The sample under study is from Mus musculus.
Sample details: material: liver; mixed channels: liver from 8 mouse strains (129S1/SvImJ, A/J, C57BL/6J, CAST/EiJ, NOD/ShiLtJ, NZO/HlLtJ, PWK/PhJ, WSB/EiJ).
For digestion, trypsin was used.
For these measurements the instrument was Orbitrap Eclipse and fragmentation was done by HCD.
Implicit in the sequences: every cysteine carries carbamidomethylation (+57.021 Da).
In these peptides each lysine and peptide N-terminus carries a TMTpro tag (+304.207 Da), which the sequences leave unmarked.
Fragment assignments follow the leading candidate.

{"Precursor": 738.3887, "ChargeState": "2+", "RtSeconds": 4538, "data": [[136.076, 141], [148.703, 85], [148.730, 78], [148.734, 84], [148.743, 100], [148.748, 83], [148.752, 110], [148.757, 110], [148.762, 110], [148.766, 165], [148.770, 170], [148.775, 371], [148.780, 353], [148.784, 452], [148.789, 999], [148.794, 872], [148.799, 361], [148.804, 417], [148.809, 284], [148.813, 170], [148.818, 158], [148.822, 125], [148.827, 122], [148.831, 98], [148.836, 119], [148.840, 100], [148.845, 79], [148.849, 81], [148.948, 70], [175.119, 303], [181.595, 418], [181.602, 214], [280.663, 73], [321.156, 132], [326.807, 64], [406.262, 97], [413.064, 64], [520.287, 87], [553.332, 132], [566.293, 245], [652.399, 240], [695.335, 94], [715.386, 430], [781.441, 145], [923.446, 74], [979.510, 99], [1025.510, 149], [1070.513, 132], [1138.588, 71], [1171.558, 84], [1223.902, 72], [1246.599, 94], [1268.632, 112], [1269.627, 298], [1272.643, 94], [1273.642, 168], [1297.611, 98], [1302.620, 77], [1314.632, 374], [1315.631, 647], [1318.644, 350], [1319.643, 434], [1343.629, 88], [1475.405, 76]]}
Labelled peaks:
175.119 y1
566.293 y4
695.335 y5
923.446 y7
1070.513 y8
406.262 b1
553.332 b2
652.399 b3
781.441 b4
1025.510 b6
1138.588 b7
321.156 y2-NH3
136.076 imm. Y
Suggested sequence: TFVEES[+27.9949]IYR
Chance of being right: 90%
Modifications: formylation on S6
Molecular formula: C61[13C]7H103N13[15N]2O21
Share of listed intensity explained: 15%
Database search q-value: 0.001
Protein's organism: Mus musculus